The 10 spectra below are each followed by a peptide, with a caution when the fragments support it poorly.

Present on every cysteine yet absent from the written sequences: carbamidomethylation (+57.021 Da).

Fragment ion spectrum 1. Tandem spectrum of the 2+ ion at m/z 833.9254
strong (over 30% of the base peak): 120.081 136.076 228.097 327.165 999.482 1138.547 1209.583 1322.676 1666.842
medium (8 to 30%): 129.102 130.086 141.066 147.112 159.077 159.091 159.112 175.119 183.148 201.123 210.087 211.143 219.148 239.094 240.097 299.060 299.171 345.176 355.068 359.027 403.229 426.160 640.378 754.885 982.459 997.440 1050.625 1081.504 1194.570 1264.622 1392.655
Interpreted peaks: y11 = 1209.583, precursor = 1666.842, y10 = 1138.547, y12 = 1322.676, b3-H2O = 228.097, b4-H2O = 327.165, y8 = 982.459, b4 = 345.176, y1 = 147.112, y1-H2O = 129.102, y1-NH3 = 130.086, y4 = 403.229, b2 = 159.077, W immonium = 159.091, y14++ = 754.885, b12 = 1264.622, b2-H2O = 141.066
Best match: GTSVIAGVWLEEAGQK, carrying a sodium ion in place of a proton (+21.982 Da) at an undetermined site
P(correct): 0.90
Could also be: none close

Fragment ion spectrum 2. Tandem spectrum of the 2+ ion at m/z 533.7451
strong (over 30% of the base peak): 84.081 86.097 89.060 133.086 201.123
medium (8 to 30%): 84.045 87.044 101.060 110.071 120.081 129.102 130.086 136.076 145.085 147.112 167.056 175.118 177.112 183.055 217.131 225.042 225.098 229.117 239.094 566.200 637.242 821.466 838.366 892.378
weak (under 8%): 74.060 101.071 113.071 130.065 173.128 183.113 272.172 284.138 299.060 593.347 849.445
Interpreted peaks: L/I immonium = 86.097, a2 = 201.123, K-NH3 immonium = 84.081, y1 = 147.112, y1-NH3 = 130.086, y1-H2O = 129.102, y7 = 838.366, b6 = 637.242, b2 = 229.117, b5 = 566.200
Best match: DLAEDAPWK and a sodium ion in place of a proton (+21.982 Da), position not fixed by the fragments
P(correct): 0.90
Could also be: none close

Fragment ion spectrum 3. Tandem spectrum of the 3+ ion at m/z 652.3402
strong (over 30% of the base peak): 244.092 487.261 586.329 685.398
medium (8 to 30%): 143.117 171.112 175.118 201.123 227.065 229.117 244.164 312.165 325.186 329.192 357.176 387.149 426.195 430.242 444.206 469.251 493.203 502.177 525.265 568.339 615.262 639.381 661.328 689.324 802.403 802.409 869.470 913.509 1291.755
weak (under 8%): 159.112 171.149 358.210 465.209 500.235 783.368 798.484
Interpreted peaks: y6 = 586.329, y5 = 487.261, b2 = 244.092, y7 = 685.398, b4-H2O = 426.195, y3 = 329.192, y3-NH3 = 312.165, b5-H2O = 525.265, y5-H2O = 469.251, y9 = 913.509, b3 = 357.176, y1 = 175.118, int DN(+0.98)GV = 387.149, int LS = 201.123, b2-NH3 = 227.065, y4 = 430.242, int LD = 229.117, b4 = 444.206, y8 = 798.484
Best match: DQLSVLDN(+0.98)GVDIVVGTPGR
P(correct): 0.90
Could also be: none close
Calculated monoisotopic mass: 1954.0007 Da
Matched intensity: 67%

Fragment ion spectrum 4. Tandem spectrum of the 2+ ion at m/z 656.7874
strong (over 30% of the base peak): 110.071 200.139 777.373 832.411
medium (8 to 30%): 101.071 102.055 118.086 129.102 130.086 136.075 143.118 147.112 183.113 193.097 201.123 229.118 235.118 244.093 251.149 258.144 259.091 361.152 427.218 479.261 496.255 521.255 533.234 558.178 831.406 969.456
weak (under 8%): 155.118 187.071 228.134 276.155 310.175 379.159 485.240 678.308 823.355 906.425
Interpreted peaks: y7 = 777.373, Y immonium = 136.075, Q immonium = 101.071, E immonium = 102.055, y1 = 118.086, b3 = 244.093, b2 = 187.071
Best match: ADGYEPPVQESV with a sodium ion in place of a proton (+21.982 Da); the site is not settled
P(correct): 0.40
Could also be: none close

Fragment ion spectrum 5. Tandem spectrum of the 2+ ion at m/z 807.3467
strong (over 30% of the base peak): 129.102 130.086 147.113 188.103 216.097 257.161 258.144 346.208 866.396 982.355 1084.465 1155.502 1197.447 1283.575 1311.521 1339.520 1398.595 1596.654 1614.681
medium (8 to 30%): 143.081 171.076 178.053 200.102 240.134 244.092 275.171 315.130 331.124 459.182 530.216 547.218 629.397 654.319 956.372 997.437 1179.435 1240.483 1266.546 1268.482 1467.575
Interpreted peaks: y8 = 866.396, y10 = 1084.465, b2 = 216.097, y11 = 1155.502, y2-NH3 = 258.144, y13 = 1398.595, y1-H2O = 129.102, b13 = 1339.520, a13 = 1311.521, y1 = 147.113, b11 = 1197.447, a2 = 188.103, y2-H2O = 257.161, b9 = 982.355, y12 = 1283.575, y1-NH3 = 130.086, y3 = 346.208, b11-H2O = 1179.435, y9 = 997.437, b12 = 1268.482, y12-NH3 = 1266.546, a12 = 1240.483, int DQ = 244.092, y2 = 275.171, b14 = 1467.575, int QA = 200.102, b5 = 530.216, int AA = 143.081, b3 = 331.124, b4 = 459.182, int DQA = 315.130
Best match: NTDQASMPDNTAAQK, carrying a sodium ion in place of a proton (+21.982 Da) at an undetermined site
P(correct): 0.90
Could also be: none close

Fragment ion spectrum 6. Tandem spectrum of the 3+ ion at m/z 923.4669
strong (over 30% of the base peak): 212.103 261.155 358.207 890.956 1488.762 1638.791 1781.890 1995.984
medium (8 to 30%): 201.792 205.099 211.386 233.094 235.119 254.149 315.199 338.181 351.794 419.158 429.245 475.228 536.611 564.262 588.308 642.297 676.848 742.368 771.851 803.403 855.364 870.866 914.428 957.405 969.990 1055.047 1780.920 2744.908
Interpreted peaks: y3 = 358.207, y20 = 1995.984, y17++ = 890.956, y2 = 261.155, int PN = 212.103, b2 = 233.094, y4 = 429.245, y21++ = 1055.047, y17 = 1780.920, b4 = 419.158, y19++ = 969.990, a2 = 205.099
Best match: TMEGIGAIGGTPPAFNRPAPGAEFAPNK
P(correct): 0.90
Could also be: none close
Calculated monoisotopic mass: 2767.3752 Da
Matched intensity: 46%

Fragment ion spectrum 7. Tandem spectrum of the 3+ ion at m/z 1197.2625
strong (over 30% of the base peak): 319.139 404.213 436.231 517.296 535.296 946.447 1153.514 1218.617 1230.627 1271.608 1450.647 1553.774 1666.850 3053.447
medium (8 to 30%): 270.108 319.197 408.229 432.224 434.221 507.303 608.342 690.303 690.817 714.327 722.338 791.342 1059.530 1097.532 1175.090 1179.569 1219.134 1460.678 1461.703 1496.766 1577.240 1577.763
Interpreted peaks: y29 = 3053.447, y12 = 1271.608, b4 = 436.231, b14 = 1450.647, b5 = 535.296, y9 = 946.447, y15 = 1553.774, y16 = 1666.850, b11 = 1153.514, a5 = 507.303, y10 = 1059.530, y3 = 319.197, y14 = 1496.766, y4 = 434.221, b13++ = 690.303, b30++ = 1577.763, b15++ = 791.342
Best match: AQVHVSEEGSEPEAMLQVLGPKPDLPQGTEDTAK via the M+2 peak
P(correct): 0.55
Could also be: AQVHVSEEGSEPEAMLQ(+0.98)VLGPKPDLPQGTEDTAK via the M+1 peak (confidence 0.30)

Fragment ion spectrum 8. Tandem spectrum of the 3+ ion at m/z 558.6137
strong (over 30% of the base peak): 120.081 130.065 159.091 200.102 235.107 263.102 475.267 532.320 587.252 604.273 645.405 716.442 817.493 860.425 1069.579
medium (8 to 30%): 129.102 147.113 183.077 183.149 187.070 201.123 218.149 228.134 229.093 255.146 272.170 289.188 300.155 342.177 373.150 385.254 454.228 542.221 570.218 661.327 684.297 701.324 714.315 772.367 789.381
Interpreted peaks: a2 = 235.107, y8 = 860.425, F immonium = 120.081, b5 = 604.273, b5-NH3 = 587.252, b2 = 263.102, int AQ = 200.102, y4 = 475.267, W immonium = 159.091, y3 = 289.188, b6 = 701.324, y6 = 661.327, b6-NH3 = 684.297, y7 = 789.381, y1-H2O = 129.102, int AD = 187.070, y2 = 218.149, int NN = 229.093, y1 = 147.113, y2-NH3 = 201.123, int IN = 228.134, y7-NH3 = 772.367, int ADW = 373.150, int INN = 342.177
Best match: N(+0.98)FINNPLAQADWAAK
P(correct): 0.95
Could also be: none close
Calculated monoisotopic mass: 1672.8209 Da
Matched intensity: 60%

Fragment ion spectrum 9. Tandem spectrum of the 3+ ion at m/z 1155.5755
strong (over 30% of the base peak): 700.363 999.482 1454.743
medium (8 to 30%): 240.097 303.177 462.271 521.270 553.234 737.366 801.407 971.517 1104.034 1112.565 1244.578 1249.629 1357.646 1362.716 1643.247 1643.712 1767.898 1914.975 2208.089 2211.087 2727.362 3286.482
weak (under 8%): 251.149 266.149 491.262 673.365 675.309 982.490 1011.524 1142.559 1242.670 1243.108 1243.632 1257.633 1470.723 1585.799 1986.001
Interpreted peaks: y14 = 1454.743, y6 = 700.363, b8 = 737.366, y7 = 801.407, y28 = 2727.362, int PPAPV = 462.271, y9 = 971.517, y22++ = 1104.034, int PPGTPA = 521.270, y12 = 1242.670, b14 = 1257.633, int PPA = 266.149, b8-CH4SO = 673.365, y15 = 1585.799, int PPGPAA = 491.262
Best match: GAM(+15.99)PPAPVPPGTPAPPGPAAMMPDGTLGLTPPTTER via the M+1 peak
P(correct): 0.50
Could also be: none close

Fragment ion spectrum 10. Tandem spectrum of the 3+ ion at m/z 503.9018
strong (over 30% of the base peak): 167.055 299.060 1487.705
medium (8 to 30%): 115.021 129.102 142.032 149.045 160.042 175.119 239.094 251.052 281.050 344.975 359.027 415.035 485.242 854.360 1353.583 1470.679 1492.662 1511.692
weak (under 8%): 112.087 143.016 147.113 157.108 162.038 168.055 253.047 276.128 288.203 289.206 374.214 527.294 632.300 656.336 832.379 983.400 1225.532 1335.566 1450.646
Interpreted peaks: y1 = 175.119, y7 = 854.360, y11 = 1353.583, y8 = 983.400, b11 = 1335.566, b5 = 656.336, b4 = 527.294, R-NH3 immonium = 112.087, y3 = 374.214, y10 = 1225.532, y1-H2O = 157.108
Best match: RQLEEAEEEAQR and a sodium ion in place of a proton (+21.982 Da), position not fixed by the fragments
P(correct): 0.40
Could also be: none close

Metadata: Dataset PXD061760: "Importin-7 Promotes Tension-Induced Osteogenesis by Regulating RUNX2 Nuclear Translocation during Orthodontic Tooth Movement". The origin of the sample is Rattus norvegicus. Proteolysis: trypsin. What were the spectra measured on? Q Exactive. Fragments with a clear isotope pattern were recalculated as singly charged ions.